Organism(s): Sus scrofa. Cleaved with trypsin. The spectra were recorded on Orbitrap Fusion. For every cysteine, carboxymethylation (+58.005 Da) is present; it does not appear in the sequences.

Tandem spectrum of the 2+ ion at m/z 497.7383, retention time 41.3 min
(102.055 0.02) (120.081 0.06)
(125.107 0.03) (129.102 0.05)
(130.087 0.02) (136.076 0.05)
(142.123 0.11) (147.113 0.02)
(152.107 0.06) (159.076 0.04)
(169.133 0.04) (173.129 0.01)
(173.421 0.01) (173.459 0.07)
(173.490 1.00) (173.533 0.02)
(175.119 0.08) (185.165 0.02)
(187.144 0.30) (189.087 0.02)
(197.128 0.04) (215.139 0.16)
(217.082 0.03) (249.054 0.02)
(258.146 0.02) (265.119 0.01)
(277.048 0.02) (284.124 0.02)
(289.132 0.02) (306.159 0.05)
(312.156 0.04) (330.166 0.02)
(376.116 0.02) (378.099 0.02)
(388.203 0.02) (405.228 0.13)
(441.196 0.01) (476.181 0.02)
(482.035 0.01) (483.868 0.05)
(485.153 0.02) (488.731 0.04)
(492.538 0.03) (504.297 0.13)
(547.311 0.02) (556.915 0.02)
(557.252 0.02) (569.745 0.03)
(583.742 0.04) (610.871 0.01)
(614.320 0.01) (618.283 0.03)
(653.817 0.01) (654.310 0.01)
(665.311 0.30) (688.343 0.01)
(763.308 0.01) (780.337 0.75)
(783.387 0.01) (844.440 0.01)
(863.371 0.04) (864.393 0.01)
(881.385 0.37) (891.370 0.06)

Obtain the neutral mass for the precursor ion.
From (m/z − 1.00728) × 2 we get 993.462 Da.

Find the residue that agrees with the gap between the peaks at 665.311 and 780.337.
The spacing of 115.026 matches aspartate (D), whose residue mass is 115.027.

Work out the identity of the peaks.
mz,ion
175.119,y1
187.144,a2
189.087,TD-28 internal
197.128,b2-18
215.139,b2
217.082,TD internal
249.054,DC-28 internal
277.048,DC internal
289.132,y2-17
306.159,y2
312.156,b3-18
330.166,b3
376.116,DCV internal
378.099,TDC internal
388.203,y3-17
405.228,y3
441.196,y7^2
488.731,precursor-18^2
504.297,y4
665.311,y5
763.308,y6-17
780.337,y6
863.371,y7-18
881.385,y7

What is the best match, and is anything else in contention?
LTDCVVMR, 0.99

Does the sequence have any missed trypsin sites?
It has none.